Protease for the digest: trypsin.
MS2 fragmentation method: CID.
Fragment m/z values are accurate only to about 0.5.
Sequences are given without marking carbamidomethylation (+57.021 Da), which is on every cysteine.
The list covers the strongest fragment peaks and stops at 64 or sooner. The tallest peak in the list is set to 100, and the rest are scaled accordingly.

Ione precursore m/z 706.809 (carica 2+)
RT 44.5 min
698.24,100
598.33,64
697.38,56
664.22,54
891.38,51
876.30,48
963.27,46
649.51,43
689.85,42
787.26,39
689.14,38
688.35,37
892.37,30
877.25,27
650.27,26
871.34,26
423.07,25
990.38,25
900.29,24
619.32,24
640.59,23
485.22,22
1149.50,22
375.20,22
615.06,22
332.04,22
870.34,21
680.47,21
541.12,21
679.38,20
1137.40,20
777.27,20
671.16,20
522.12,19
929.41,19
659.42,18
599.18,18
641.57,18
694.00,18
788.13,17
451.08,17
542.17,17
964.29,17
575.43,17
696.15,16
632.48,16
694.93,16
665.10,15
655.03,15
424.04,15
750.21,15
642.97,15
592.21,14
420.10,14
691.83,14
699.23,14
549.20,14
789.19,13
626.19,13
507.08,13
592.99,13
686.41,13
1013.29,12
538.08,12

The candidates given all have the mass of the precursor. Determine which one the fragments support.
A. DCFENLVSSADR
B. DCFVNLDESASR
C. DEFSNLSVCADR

B, i.e. DCFVNLDESASR.

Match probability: 0.99
Peak labels: 420.10 -> y4, 423.07 -> b3, 522.12 -> b4, 549.20 -> y5, 649.51 -> y11^2+, 664.22 -> y6, 665.10 -> y6 M+1, 698.24 -> p-H2O^2+, 777.27 -> y7, 891.38 -> y8, 892.37 -> y8 M+1, 990.38 -> y9, 1137.40 -> y10